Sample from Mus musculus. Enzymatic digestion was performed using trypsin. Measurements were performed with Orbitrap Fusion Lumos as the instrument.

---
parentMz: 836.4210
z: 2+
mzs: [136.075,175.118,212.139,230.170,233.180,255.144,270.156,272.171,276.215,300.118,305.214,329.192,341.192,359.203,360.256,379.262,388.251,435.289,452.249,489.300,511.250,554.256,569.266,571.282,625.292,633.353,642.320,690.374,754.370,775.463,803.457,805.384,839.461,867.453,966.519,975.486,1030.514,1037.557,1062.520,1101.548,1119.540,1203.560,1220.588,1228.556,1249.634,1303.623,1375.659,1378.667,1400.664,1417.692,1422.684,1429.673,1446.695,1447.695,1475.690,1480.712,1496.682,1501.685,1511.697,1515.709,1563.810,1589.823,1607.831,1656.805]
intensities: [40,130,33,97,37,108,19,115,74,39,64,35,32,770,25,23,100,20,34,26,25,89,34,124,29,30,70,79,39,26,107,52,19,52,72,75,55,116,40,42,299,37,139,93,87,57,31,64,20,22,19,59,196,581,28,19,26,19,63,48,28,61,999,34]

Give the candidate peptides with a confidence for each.
(tmtpro)-M(ox)TGSGIYAPDSPR
Certainty: 0.99

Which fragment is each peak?
  175.12 y1
  272.17 y2
  359.20 y3
  571.28 y5
  642.32 y6
  805.38 y7
  975.49 y9
  1062.52 y10
  1119.54 y11
  1220.59 y12
  452.25 b1
  754.37 b5
  867.45 b6
  1030.51 b7
  1101.55 b8
  1400.66 b11
  255.14 y2-NH3
  341.19 y3-H2O
  554.26 y5-NH3
  625.29 y6-NH3
  1203.56 y12-NH3
  489.30 b2-CH4SO
  633.35 b4-CH4SO
  690.37 b5-CH4SO
  803.46 b6-CH4SO
  966.52 b7-CH4SO
  1037.56 b8-CH4SO
  1249.63 b10-CH4SO
  839.46 a6
  300.12 int. PDS
  136.08 imm(Y)
  305.21 tag ion

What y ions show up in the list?
y1, y2, y3, y5, y6, y7, y9, y10, y11 and y12.

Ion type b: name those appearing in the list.
b1, b5, b6, b7, b8 and b11.

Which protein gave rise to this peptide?
Pantetheinase (Vnn1, Q9Z0K8), residues 276 to 288.